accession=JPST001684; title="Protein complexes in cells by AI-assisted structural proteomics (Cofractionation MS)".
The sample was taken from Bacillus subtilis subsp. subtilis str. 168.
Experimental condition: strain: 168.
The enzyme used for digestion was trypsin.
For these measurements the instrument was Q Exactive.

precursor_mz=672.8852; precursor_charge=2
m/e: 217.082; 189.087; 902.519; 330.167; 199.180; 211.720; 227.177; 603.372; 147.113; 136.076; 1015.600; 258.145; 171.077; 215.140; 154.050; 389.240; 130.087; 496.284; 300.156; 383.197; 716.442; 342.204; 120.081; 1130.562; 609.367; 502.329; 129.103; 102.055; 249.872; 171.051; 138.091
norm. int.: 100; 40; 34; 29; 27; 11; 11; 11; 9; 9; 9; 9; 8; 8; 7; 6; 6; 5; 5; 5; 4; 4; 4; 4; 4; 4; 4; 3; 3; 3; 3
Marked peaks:
147.113 y1 +K
389.240 y3 +LE
502.329 y4 +I
603.372 y5 +T
902.519 y8 +DAL
1015.600 y9 +L
217.082 b2 +SE
330.167 b3 +L
129.103 y1-H2O
130.087 y1-NH3
258.145 y2-H2O
189.087 a2
199.180 internal LL-CO
215.140 internal LT
227.177 internal LL
300.156 internal LDA
342.204 internal LLD
102.055 imm(E)
Peptide call: SELLDALTILEK (99%)
Elemental formula: C60H105N13O21
Monoisotopic mass: 1343.7548 Da
Mass error: +0.8 ppm
Explained intensity: 82%
Bonds covered: 7 of 11
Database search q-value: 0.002
From protein: Transcription termination/antitermination protein NusA (nusA, P32727)
Location: 3-14
Observed mass: 1343.756 Da
Order not shown by the fragments: S1-E2, D5-L7, L10-E11